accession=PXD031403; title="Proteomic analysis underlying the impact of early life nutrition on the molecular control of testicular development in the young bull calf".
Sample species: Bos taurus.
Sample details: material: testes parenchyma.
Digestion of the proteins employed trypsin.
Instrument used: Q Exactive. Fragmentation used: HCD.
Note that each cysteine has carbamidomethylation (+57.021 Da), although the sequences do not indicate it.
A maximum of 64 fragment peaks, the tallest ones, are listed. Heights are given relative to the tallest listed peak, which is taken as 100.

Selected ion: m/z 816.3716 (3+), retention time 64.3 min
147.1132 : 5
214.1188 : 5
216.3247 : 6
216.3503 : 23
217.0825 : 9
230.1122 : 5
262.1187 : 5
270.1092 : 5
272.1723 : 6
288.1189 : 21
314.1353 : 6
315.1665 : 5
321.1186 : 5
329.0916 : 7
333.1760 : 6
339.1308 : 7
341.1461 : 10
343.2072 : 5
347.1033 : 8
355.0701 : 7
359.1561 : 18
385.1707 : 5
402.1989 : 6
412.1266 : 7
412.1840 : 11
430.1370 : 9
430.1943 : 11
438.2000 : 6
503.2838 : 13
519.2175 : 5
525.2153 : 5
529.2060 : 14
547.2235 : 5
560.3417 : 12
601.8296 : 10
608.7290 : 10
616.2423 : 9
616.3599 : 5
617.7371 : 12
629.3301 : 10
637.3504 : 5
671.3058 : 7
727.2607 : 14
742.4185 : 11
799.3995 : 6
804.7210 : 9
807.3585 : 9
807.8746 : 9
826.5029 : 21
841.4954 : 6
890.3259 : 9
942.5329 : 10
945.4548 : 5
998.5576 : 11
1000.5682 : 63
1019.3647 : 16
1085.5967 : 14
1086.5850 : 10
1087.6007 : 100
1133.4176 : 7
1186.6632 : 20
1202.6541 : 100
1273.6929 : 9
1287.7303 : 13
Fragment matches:
- y1, 147.1132
- y3-18, 315.1665
- y3, 333.1760
- y5, 503.2838
- b6, 525.2153
- b12-18^2+, 608.7290
- y6, 616.3599
- b12^2+, 617.7371
- b8, 727.2607
- y8, 826.5029
- b9, 890.3259
- y10, 998.5576
- b10, 1019.3647
- y11, 1085.5967
- b11, 1133.4176
Top candidate: HGSGADSDYENTQSGDPLLGLEGK
Certainty: high
PTMs: none | Precursor error: +1.8 ppm | Bond coverage: 13 of 23 | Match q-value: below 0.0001 | Protein's organism: Bos taurus | Observed mass: 2446.093 Da | Order not shown by the fragments: H1-D6, S7-D8, G15-D16, P17-L18, G20-L21, E22-G23